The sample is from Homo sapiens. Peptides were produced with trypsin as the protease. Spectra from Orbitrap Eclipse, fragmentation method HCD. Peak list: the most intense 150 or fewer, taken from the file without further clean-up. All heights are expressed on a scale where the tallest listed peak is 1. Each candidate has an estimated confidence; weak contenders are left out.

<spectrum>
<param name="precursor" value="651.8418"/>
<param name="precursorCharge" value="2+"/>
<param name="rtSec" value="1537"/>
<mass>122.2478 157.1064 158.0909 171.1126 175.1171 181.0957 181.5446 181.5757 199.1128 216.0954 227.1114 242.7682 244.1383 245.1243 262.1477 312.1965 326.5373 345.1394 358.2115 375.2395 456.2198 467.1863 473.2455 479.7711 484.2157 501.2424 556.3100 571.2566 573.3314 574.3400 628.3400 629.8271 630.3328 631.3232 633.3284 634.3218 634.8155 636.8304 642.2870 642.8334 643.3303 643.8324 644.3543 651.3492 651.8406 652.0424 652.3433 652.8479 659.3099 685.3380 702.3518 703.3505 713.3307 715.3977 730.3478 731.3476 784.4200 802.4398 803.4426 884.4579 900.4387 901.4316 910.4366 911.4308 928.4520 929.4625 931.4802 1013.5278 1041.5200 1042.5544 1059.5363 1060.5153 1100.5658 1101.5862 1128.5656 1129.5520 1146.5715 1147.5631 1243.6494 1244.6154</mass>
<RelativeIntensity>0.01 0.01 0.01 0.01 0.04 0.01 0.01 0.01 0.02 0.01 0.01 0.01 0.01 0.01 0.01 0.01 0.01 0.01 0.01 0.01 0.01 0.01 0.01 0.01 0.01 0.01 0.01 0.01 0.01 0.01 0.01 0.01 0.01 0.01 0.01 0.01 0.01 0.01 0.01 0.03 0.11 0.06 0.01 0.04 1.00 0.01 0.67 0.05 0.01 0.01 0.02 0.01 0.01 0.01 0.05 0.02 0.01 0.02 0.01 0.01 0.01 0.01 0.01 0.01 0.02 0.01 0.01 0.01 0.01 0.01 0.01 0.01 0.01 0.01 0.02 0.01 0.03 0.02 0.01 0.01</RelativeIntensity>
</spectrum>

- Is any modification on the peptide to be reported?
  No, there is none to report.

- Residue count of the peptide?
  It has 12 residues.

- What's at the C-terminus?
  That is arginine (R).

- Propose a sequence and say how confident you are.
  RSQESAAPTLSR (99%)

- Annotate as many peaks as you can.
  651.8406: precursor++; 652.3433: precursor++ isotope; 643.3303: precursor-NH3++; 643.8324: precursor-NH3++ isotope; 652.8479: precursor++ 2nd isotope; 730.3478: b_7; 175.1171: y_1; 642.8334: precursor-H2O++; 1146.5715: y_11; 802.4398: y_8; 702.3518: a_7; 1128.5656: b_11; 928.4520: b_9; 731.3476: b_7 isotope; 931.4802: y_9; 245.1243: y_2-NH3; 556.3100: y_5-NH3; 659.3099: b_6; 1059.5363: y_10; 501.2424: b_4; 910.4366: b_9-H2O; 227.1114: b_2-NH3; 158.0909: y_1-NH3; 573.3314: y_5; 157.1064: y_1-H2O; 1129.5520: y_11-NH3; 1013.5278: a_10; 713.3307: b_7-NH3; 803.4426: y_8 isotope; 216.0954: internal-SQ; 1100.5658: a_11; 715.3977: y_7; 642.2870: b_6-NH3; 456.2198: b_9-NH3++; 358.2115: y_7++; 1041.5200: b_10; 473.2455: a_4; 262.1477: y_2; 484.2157: b_4-NH3; 929.4625: b_9 isotope; 375.2395: y_3; 345.1394: internal-SQE; 574.3400: y_5 isotope; 703.3505: a_7 isotope; 784.4200: y_8-H2O; 244.1383: b_2; 571.2566: b_5-NH3

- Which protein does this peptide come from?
  Mucin-5AC (MUC5AC, P98088), residues 124 to 135.

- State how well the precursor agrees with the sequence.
  Theoretical m/z 651.8417; mass error +0.2 ppm.